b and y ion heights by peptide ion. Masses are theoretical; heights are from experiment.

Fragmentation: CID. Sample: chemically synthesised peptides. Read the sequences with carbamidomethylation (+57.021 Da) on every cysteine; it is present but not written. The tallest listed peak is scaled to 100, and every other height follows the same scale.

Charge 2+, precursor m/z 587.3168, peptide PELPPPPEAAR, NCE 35
227.103  24 <b2>
317.193  1 <y3>
320.674  7 <y6^2>
340.187  35 <b3>
369.201  9 <y7^2>
417.727  97 <y8^2>
437.239  4 <b4>
474.269  16 <y9^2>
534.292  2 <b5>
543.289  4 <y5>
640.341  7 <y6>
728.398  2 <b7>
737.394  21 <y7>
834.447  100 <y8>
947.531  10 <y9>

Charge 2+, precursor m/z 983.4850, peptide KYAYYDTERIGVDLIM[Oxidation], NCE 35
392.221  4 <y3>
466.765  2 <y8^2>
507.248  4 <y4>
526.266  5 <b4>
581.810  4 <y10^2>
606.317  4 <y5>
652.320  4 <b10^2>
663.338  4 <y6>
680.830  2 <b11^2>
689.329  11 <b5>
720.856  2 <y12^2>
730.364  9 <b12^2>
776.422  9 <y7>
787.878  42 <b13^2>
802.387  7 <y13^2>
804.356  20 <b6>
837.906  7 <y14^2>
844.420  44 <b14^2>
900.962  96 <b15^2>
905.404  5 <b7>
919.438  100 <y15^2>
932.523  11 <y8>
1034.447  7 <b8>
1061.566  4 <y9>
1162.614  22 <y10>
1190.548  11 <b9>
1277.641  13 <y11>
1303.632  35 <b10>
1360.653  7 <b11>
1440.704  13 <y12>
1459.722  11 <b12>
1574.749  13 <b13>
1603.767  9 <y13>
1674.804  7 <y14>
1687.833  5 <b14>
1800.917  4 <b15>
1837.868  5 <y15>

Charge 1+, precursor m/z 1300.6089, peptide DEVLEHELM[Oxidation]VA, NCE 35
586.272  1 <b5>
715.344  11 <y6>
723.331  13 <b6>
844.387  3 <y7>
852.373  43 <b7>
957.471  5 <y8>
965.457  49 <b8>
1056.539  5 <y9>
1112.493  63 <b9>
1185.582  7 <y10>
1211.561  100 <b10>

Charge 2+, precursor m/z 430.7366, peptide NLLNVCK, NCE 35
147.113  2 <y1>
228.134  34 <b2>
307.143  3 <y2>
341.218  15 <b3>
373.715  4 <y6^2>
406.212  4 <y3>
455.261  2 <b4>
520.255  27 <y4>
554.330  1 <b5>
633.339  100 <y5>
714.360  3 <b6>

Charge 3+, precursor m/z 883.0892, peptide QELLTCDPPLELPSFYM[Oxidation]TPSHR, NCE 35
371.193  4 <b3>
454.208  1 <y7^2>
484.277  3 <b4>
496.263  5 <y4>
527.742  2 <y8^2>
571.258  1 <y9^2>
585.324  2 <b5>
597.310  5 <y5>
619.785  29 <y10^2>
676.327  12 <y11^2>
740.848  2 <y12^2>
744.346  4 <y6>
745.355  4 <b6>
797.390  6 <y13^2>
845.917  7 <y14^2>
860.382  16 <b7>
894.443  100 <y15^2>
907.409  4 <y7>
951.956  21 <y16^2>
957.435  1 <b8>
1031.972  27 <y17^2>
1054.487  2 <b9>
1082.495  51 <y18^2>
1139.038  16 <y19^2>
1141.510  3 <y9>
1195.580  14 <y20^2>
1238.562  20 <y10>
1296.614  3 <b11>
1351.646  2 <y11>
1409.698  3 <b12>

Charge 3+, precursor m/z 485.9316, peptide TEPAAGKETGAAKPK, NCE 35
147.113  4 <y1>
186.634  5 <y3^2>
222.152  1 <y4^2>
231.098  5 <b2>
244.166  17 <y2>
257.671  6 <y5^2>
286.182  35 <y6^2>
328.150  5 <b3>
336.706  47 <y7^2>
372.261  12 <y3>
392.695  16 <b8^2>
399.187  28 <b4>
401.227  6 <y8^2>
443.298  100 <y4>
465.274  36 <y9^2>
470.225  17 <b5>
471.730  23 <b10^2>
493.785  4 <y10^2>
507.249  5 <b11^2>
514.335  26 <y5>
527.246  16 <b6>
529.304  7 <y11^2>
542.767  19 <b12^2>
564.822  3 <y12^2>
571.356  85 <y6>
606.815  13 <b13^2>
613.349  49 <y13^2>
655.341  55 <b7>
672.404  35 <y7>
677.870  3 <y14^2>
784.384  23 <b8>
801.446  4 <y8>
885.431  6 <b9>
942.453  2 <b10>
1013.490  2 <b11>
1084.527  3 <b12>

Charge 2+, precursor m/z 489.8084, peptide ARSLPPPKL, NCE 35
228.146  3 <b2>
260.197  5 <y2>
263.161  57 <b5^2>
311.687  100 <b6^2>
315.178  2 <b3>
357.250  10 <y3>
360.214  50 <b7^2>
376.239  4 <y7^2>
424.261  25 <b8^2>
428.262  55 <b4>
454.302  16 <y4>
525.314  29 <b5>
551.355  21 <y5>
622.367  25 <b6>
719.420  6 <b7>
751.471  3 <y7>
847.515  6 <b8>

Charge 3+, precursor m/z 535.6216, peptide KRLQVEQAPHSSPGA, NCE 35
244.129  31 <y3>
313.211  2 <b5^2>
331.161  3 <y4>
377.732  8 <b6^2>
418.193  2 <y5>
426.204  1 <y9^2>
441.761  3 <b7^2>
477.280  17 <b8^2>
526.346  2 <b4>
555.252  1 <y6>
594.336  19 <b10^2>
625.414  2 <b5>
637.852  16 <b11^2>
652.305  10 <y7>
681.368  100 <b12^2>
723.342  12 <y8>
729.894  1 <b13^2>
738.881  5 <y14^2>
754.457  4 <b6>
758.405  38 <b14^2>
851.401  6 <y9>
953.553  2 <b8>
980.443  2 <y10>

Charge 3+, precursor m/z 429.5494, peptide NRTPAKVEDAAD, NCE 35
134.045  9 <y1>
205.082  2 <y2>
271.151  3 <b2>
448.751  5 <b8^2>
506.265  2 <b9^2>
540.289  1 <b5>
541.783  17 <b10^2>
577.302  100 <b11^2>

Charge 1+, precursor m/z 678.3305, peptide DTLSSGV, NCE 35
217.082  4 <b2>
262.140  7 <y3>
330.166  20 <b3>
349.172  47 <y4>
417.198  82 <b4>
462.256  39 <y5>
504.230  44 <b5>
561.251  100 <b6>
563.304  5 <y6>

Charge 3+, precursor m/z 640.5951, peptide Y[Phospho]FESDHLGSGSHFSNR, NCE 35
262.135  2 <y4^2>
289.162  2 <y2>
330.664  28 <y5^2>
374.180  8 <y6^2>
376.194  27 <y3>
391.105  64 <b2>
402.691  15 <y7^2>
430.137  2 <b6^2>
446.207  20 <y8^2>
474.718  60 <y9^2>
486.679  2 <b7^2>
515.189  7 <b8^2>
520.148  12 <b3>
523.262  65 <y4>
531.260  24 <y10^2>
558.705  2 <b9^2>
587.216  3 <b10^2>
599.789  99 <y11^2>
607.180  6 <b4>
630.732  3 <b11^2>
657.303  31 <y12^2>
660.321  15 <y5>
699.262  32 <b12^2>
700.819  100 <y13^2>
722.207  4 <b5>
747.353  25 <y6>
765.340  75 <y14^2>
772.796  15 <b13^2>
804.375  8 <y7>
816.312  3 <b14^2>
838.874  12 <y15^2>
859.266  14 <b6>
873.333  6 <b15^2>
891.407  6 <y8>
948.428  18 <y9>
972.350  18 <b7>
1029.371  9 <b8>
1061.512  7 <y10>
1116.403  3 <b9>
1173.425  3 <b10>
1260.457  2 <b11>

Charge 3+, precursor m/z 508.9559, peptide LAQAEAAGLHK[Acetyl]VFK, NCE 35
185.128  9 <b2>
313.187  4 <b3>
384.224  2 <b4>
435.763  5 <y7^2>
471.282  5 <y8^2>
571.322  10 <y10^2>
606.840  44 <y11^2>
670.870  100 <y12^2>
700.414  1 <y5>
706.388  26 <y13^2>

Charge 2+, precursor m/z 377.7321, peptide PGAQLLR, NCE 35
155.081  23 <b2>
175.119  25 <y1>
226.119  15 <b3>
265.176  2 <y4^2>
288.203  18 <y2>
300.695  2 <y5^2>
354.177  17 <b4>
401.287  28 <y3>
467.261  9 <b5>
529.346  34 <y4>
580.345  9 <b6>
600.383  49 <y5>
657.404  100 <y6>